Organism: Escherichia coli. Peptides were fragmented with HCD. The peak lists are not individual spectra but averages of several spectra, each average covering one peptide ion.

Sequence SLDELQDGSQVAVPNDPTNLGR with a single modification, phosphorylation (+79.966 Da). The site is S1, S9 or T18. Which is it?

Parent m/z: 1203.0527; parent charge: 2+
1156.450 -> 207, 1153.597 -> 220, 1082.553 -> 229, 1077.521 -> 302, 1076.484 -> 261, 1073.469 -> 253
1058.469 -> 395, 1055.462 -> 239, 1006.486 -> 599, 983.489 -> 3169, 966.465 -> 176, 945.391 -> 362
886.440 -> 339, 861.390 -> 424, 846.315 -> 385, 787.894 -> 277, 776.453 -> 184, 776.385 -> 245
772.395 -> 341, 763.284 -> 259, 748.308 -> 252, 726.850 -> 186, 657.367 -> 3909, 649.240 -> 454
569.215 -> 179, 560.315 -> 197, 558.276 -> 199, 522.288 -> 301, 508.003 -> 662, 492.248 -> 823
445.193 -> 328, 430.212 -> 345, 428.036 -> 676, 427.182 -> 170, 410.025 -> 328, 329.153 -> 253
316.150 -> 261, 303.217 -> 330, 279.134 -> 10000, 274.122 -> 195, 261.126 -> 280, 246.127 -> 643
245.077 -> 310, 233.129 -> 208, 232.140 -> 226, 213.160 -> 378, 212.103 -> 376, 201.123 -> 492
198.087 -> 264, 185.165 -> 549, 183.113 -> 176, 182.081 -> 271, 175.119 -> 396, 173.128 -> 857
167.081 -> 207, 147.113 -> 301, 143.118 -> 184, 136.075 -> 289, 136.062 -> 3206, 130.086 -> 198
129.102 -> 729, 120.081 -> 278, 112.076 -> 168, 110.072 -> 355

SLDELQDGS[+79.9663]QVAVPNDPTNLGR, with S9 as the site. The modification must be on S9, not on S1, to fit b2 at 201.123, b3 at 316.150 and b4 at 445.193. Modification at S9 explains y6 at 657.367, y7 at 772.395 and y9 at 983.489; modification at T18 does not.

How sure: 99%
Fragment annotation:
a2: 173.128
y1: 175.119
b2-H2O: 183.113
b2: 201.123
y2: 232.140
b3: 316.150
b4-H2O: 427.182
b4: 445.193
b5: 558.276
y5: 560.315
y6: 657.367
y7: 772.395
y8: 886.440
y9-NH3: 966.465
y9: 983.489
b10-H3PO4: 1055.462
y10: 1082.553
y11: 1153.597